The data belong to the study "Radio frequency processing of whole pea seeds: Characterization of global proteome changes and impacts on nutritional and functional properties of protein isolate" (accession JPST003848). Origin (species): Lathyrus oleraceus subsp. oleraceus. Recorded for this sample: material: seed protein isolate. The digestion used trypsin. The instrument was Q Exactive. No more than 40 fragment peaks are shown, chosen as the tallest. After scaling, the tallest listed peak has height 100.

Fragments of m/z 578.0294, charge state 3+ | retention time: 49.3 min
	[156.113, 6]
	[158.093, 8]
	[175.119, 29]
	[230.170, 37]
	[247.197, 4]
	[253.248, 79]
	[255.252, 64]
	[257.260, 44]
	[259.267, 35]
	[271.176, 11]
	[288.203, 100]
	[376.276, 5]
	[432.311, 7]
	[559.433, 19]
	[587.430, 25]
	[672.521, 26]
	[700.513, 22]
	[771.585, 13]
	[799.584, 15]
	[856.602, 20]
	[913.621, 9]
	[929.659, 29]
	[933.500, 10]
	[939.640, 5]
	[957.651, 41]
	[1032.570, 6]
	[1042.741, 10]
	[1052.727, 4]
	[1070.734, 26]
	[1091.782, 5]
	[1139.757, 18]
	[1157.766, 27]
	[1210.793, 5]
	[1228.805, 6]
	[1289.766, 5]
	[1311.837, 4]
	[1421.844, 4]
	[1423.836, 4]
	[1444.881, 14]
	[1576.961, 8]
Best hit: (+229.16)-K(+229.16)LVGTLSATDLR [99%]
Mods: a TMT 6/10/11-plex tag on the N-terminus and a TMT 6/10/11-plex tag on K1 | Cleavages seen: 10 of 11 | Protein match: CBS domain-containing protein (KIW84_058323, A0A9D4X4N2) | Position in protein: 276-287 | Species: Pisum sativum | Order not fixed by the main ion series: T9-D10
Peak identities: y1-NH3 = 158.09 | y1 = 175.12 | tag ion = 230.17 | y2-NH3 = 271.18 | y2 = 288.20 | a1 = 559.43 | b1 = 587.43 | a2 = 672.52 | b2 = 700.51 | a3 = 771.59 | b3 = 799.58 | b4 = 856.60 | a5 = 929.66 | y9 = 933.50 | b5-H2O = 939.64 | b5 = 957.65 | y10 = 1032.57 | a6 = 1042.74 | b6-H2O = 1052.73 | b6 = 1070.73 | b7-H2O = 1139.76 | b7 = 1157.77 | b8-H2O = 1210.79 | b8 = 1228.81 | b9-H2O = 1311.84 | b10 = 1444.88